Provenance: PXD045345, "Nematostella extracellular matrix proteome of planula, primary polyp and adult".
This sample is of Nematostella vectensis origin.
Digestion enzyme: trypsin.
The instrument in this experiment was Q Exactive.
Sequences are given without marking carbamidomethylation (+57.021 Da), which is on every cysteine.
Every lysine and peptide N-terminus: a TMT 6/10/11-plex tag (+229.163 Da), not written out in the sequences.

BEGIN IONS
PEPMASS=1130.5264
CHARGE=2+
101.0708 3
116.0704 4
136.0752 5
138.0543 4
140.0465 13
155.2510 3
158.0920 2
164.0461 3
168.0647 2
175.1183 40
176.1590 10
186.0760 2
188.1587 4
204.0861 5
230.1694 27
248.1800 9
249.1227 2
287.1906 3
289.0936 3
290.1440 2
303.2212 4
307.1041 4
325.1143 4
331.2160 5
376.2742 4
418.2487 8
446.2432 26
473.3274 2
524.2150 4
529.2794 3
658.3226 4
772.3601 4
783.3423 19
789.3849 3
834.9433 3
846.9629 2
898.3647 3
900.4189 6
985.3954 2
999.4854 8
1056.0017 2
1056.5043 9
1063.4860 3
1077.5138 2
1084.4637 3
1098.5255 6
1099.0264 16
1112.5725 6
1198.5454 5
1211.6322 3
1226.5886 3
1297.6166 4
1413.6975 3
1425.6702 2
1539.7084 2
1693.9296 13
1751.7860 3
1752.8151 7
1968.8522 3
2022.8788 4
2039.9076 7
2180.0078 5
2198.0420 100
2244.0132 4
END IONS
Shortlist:
* TDM(+15.99)ENQVIVSDYAQMDR [0.99]
Modifications: oxidation on M3
Molecular formula: C90[13C]4H151N24[15N]O35S2
Calculated mass: 2259.0350 Da
Mass error: +1.4 ppm
Bonds covered: 9 of 16
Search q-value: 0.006
Protein: T-complex protein 1 subunit delta (NEMVEDRAFT_v1g176357, A7T288)
Residues: 206-222
Neutral mass: 2259.038 Da
Residues the ladder does not order: M3-V7, Y12-M15
Ion assignments:
| m/z | ion |
|---|---|
| 101.0708 | immonium Q |
| 136.0752 | immonium Y |
| 158.0920 | y1-NH3 |
| 175.1183 | y1 |
| 230.1694 | cleaved tag |
| 290.1440 | y2 |
| 303.2212 | a1 |
| 331.2160 | b1 |
| 418.2487 | a2 |
| 446.2432 | b2 |
| 529.2794 | b3-CH4SO |
| 658.3226 | b4-CH4SO |
| 772.3601 | b5-CH4SO |
| 783.3423 | y6 |
| 898.3647 | y7 |
| 900.4189 | b6-CH4SO |
| 985.3954 | y8 |
| 999.4854 | b7-CH4SO |
| 1063.4860 | b7 |
| 1084.4637 | y9 |
| 1098.5255 | precursor-CH4SO++ |
| 1099.0264 | precursor-CH4SO++ isotope |
| 1112.5725 | b8-CH4SO |
| 1211.6322 | b9-CH4SO |
| 1413.6975 | b11-CH4SO |